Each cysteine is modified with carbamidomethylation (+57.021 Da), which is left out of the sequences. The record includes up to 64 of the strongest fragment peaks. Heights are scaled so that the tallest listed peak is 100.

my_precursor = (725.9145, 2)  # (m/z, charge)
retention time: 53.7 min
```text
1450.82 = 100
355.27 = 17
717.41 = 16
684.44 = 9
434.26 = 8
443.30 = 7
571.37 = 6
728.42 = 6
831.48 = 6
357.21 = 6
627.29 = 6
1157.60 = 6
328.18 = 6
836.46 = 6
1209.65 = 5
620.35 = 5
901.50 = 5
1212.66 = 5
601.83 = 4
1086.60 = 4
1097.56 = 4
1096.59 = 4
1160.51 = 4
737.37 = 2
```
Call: LKLSQNFSVSSIK (probable)
Molecular formula: C65H111N17O20
Monoisotopic mass: 1449.8191 Da
Error: -3.2 ppm
Matched intensity: 66%
Observed mass: 1449.814 Da
Identified fragments: 434.26 y(4) | 620.35 y(6) | 1209.65 y(11) | 355.27 b(3) | 831.48 b(7) | 1086.60 b(10)-H2O | 717.41 parent-NH3++ | 1450.82 parent

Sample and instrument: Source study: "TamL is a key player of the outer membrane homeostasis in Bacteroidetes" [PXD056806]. The specimen is from Flavobacterium johnsoniae. Experimental condition: medium: CYE medium. The peptides come from proteins digested with trypsin. Mass spectrometer used: timsTOF Pro.